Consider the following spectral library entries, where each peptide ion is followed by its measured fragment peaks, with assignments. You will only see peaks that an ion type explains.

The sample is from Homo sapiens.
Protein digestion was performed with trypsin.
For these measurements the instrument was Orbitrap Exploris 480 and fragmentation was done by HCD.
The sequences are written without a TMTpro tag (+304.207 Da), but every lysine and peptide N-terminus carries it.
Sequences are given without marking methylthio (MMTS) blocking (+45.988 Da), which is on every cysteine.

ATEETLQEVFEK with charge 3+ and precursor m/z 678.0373
120.081 48 F immonium
187.144 11 TL-CO internal
215.139 5 TL internal
230.114 7 QE-CO internal
240.098 7 QE-H2O internal
241.082 17 EE-H2O internal
242.150 16 LQ internal
249.124 9 FE-CO internal
258.109 29 QE internal
259.093 5 EE internal
277.119 5 FE internal
281.680 4 y2-H2O^2
305.215 26 tag ion
357.177 6 QEV internal
376.252 26 b1
451.320 82 y1
459.289 7 b2-H2O
477.300 18 b2
562.353 10 y2-H2O
578.347 6 a3
580.362 48 y2
606.342 50 b3
707.389 9 a4
727.431 69 y3
735.385 88 b4
808.438 8 a5
818.421 69 b5-H2O
826.499 10 y4
836.432 100 b5
921.522 9 a6
931.508 12 b6-H2O
949.517 25 b6
1077.577 7 b7
Estimated confidence: 0.99